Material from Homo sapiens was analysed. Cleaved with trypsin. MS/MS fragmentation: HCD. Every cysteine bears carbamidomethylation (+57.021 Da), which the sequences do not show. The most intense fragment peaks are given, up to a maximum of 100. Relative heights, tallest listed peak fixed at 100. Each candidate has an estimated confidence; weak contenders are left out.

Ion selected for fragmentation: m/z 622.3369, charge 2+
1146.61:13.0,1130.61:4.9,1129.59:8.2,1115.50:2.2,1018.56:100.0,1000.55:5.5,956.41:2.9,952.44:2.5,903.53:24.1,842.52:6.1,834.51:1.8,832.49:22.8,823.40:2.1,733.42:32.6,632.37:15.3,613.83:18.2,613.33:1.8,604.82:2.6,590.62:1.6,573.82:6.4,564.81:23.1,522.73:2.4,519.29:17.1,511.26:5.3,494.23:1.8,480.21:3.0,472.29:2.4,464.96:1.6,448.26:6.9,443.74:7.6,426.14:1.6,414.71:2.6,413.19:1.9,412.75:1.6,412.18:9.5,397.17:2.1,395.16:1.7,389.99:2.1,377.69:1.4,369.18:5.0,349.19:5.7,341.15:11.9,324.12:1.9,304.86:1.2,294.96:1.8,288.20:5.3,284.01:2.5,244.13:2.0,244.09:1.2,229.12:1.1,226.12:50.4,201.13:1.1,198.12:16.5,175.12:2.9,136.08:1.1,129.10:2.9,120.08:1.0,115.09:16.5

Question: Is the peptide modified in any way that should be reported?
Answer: Yes, it bears deamidation on N3.

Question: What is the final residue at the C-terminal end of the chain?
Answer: R, arginine.

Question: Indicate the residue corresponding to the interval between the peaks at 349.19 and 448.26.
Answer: Observed 99.07, residue mass 99.07, matched to valine (V).

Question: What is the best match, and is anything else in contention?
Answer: PQN[Deamidated]AVTIAVSSR [0.99]

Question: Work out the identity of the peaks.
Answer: y1 (175.12) | a2 (198.12) | int(VT) (201.13) | b2 (226.12) | int(QN[Deamidated]) (244.09) | b3-NH3 (324.12) | b3 (341.15) | y3 (349.19) | b4-NH3 (395.16) | b4 (412.18) | y4 (448.26) | b5-NH3 (494.23) | b5 (511.26) | y5 (519.29) | y11-H2O²⁺ (564.81) | y11²⁺ (573.82) | precursor-H2O²⁺ (613.33) | precursor-NH3²⁺ (613.83) | y6 (632.37) | y7 (733.42) | y8 (832.49) | y9 (903.53) | y10-H2O (1000.55) | y10 (1018.56) | y11-NH3 (1129.59) | y11 (1146.61)

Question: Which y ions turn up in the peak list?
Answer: y1, y3, y4, y5, y6, y7, y8, y9, y10 and y11.

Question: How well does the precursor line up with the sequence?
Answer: Against the calculated m/z of 622.3357, the error is +2.0 ppm.

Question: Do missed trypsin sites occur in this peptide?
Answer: Missed sites: 0.